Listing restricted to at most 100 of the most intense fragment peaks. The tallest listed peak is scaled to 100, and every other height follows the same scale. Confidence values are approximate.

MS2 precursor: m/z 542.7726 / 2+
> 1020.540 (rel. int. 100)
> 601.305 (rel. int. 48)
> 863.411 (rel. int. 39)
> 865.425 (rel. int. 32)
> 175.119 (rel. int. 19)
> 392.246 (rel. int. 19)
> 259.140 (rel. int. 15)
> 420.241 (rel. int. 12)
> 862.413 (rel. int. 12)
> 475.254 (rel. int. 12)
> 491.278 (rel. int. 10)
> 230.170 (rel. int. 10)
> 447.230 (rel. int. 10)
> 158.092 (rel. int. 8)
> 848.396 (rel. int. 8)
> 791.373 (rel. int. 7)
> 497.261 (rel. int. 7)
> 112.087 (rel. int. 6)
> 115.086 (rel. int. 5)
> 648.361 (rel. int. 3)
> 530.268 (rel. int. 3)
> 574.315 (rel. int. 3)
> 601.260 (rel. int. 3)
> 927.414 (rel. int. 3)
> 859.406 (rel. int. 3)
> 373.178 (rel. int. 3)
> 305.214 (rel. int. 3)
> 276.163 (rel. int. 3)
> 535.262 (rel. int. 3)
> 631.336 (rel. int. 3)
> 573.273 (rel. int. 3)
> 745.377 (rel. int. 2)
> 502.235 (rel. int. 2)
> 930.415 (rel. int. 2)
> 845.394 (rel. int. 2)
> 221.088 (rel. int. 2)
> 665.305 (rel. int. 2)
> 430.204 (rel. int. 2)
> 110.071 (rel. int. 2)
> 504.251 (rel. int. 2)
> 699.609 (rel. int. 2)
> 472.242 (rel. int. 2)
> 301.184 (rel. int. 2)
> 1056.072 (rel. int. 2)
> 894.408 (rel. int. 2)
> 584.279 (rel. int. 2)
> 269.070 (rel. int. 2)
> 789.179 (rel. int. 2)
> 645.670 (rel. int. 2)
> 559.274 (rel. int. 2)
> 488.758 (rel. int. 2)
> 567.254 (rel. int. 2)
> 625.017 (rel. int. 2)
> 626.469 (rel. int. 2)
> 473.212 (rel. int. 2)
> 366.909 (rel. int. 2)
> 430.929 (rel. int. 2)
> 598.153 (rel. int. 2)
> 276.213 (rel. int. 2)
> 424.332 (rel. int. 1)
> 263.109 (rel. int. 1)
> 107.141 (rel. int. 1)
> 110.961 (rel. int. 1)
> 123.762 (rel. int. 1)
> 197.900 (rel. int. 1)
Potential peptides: {"[TMTpro]-DAM[Oxidation]GNTR": "secure"}
Modifications: a TMTpro tag on the N-terminus and oxidation on M3; Elemental formula: C36[13C]7H74N12[15N]2O16S; Calculated monoisotopic mass: 1083.5303 Da; Precursor error: +0.3 ppm; Share of listed intensity explained: 38%; Bonds covered: 5 of 6; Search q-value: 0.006; Taxon: Homo sapiens; Neutral mass: 1083.531 Da; Stretches of unproven order: G4-N5
Peak annotations: 112.087 immonium R-NH3, 158.092 y1-NH3, 175.119 y1, 259.140 y2-NH3, 276.163 y2, 305.214 cleaved tag, 373.178 y3-NH3, 392.246 a1, 420.241 b1, 430.204 y4-NH3, 447.230 y4, 491.278 b2, 530.268 y5-CH4SO, 574.315 b3-CH4SO, 601.305 y6-CH4SO, 631.336 b4-CH4SO, 665.305 y6, 745.377 b5-CH4SO, 791.373 b5-H2O

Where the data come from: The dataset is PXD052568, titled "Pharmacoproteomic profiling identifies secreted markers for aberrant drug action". The biological material was derived from Homo sapiens. Proteins were cut into peptides with trypsin.